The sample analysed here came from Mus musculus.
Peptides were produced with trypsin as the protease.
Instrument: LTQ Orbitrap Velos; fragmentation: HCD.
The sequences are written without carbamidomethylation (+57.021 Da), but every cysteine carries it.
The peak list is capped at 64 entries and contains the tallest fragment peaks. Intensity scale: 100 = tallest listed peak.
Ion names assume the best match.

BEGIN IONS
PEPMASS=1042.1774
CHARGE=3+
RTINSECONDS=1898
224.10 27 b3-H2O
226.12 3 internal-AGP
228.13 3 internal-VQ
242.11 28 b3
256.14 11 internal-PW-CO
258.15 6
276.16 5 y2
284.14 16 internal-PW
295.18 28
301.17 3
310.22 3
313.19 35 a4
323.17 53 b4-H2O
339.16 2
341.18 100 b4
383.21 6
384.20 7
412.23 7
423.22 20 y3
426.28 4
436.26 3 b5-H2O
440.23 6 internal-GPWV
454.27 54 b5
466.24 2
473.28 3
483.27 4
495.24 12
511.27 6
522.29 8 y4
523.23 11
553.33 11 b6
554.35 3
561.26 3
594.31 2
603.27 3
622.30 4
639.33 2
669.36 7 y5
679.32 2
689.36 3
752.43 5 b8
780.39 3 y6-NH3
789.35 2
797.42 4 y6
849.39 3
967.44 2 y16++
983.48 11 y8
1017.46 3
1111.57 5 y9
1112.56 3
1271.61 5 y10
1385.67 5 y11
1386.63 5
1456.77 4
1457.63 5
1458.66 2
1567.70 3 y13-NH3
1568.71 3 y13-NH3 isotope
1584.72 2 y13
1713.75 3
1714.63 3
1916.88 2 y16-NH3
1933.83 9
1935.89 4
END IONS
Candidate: (+26)-AGSVLVQAGPWVGYEQANCKGEQFVFEK (prob. 90%)
Calculated monoisotopic mass: 3123.5124 Da
Share of listed intensity explained: 72%
Cleavages seen: 16 of 27
Protein match: Beta-crystallin B2 (Crybb2, P62696)
Location: 49-76
Organism: Mus musculus
Residues the ladder does not order: A1-S3, Q7-A8, G9-V12, G13-E15, Q16-A17, G21-E22, E27-K28